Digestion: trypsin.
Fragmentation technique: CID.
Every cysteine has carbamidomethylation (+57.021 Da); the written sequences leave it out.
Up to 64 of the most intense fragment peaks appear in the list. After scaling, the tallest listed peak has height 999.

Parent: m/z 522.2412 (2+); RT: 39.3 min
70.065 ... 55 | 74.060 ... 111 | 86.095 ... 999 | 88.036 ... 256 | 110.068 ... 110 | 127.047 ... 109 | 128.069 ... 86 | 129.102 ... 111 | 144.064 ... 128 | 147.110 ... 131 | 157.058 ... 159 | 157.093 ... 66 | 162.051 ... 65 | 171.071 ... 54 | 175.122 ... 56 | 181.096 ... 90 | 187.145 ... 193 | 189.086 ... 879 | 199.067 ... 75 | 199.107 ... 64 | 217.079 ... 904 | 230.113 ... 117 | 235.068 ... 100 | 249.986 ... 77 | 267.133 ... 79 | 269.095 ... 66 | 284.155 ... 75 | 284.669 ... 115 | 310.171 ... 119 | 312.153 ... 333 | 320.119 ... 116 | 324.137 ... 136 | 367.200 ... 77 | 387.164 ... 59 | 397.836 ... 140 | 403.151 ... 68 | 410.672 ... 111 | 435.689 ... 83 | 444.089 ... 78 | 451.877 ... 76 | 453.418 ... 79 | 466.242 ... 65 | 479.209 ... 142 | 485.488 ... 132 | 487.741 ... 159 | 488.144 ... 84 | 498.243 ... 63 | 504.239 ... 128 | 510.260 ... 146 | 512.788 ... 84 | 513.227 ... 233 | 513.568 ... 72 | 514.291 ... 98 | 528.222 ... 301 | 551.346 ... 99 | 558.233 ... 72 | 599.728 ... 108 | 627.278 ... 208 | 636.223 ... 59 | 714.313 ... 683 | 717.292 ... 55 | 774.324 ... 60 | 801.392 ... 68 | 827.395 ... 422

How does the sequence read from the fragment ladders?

The precursor ion at m/z 522.2412 carries charge 2+, so its neutral mass is 1042.468 Da.

y series, read from the C-terminus, beginning at water plus a proton (19.018):
y1 147.110: +128.092 = K
y2 310.171: +163.061 = Y
y3 367.200: +57.029 = G
y4 498.243: +131.043 = M
y5 627.278: +129.035 = E
y6 714.313: +87.035 = S
y7 827.395: +113.082 = L/I
Whole peptide (MH+) minus the last y ion: 216.08 = a gap that fits D + T, or E + S (order open)

These singly charged ions give only part of the sequence: [gap 216.08]LSEMGYK. Each L may be isoleucine.

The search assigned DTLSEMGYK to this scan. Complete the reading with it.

Gap 216.08 -> DT (216.075)
The whole peptide comes to 1042.464 Da, against 1042.468 measured.

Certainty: confident
Fragment annotation: {"86.095": "imm L/I", "217.079": "b2", "189.086": "a2", "714.313": "y6", "827.395": "y7", "312.153": "b3-H2O", "528.222": "b5-H2O", "513.227": "p-H2O^2", "627.278": "y5", "147.110": "y1", "310.171": "y2", "74.060": "imm T", "129.102": "y1-H2O", "367.200": "y3", "498.243": "y4"}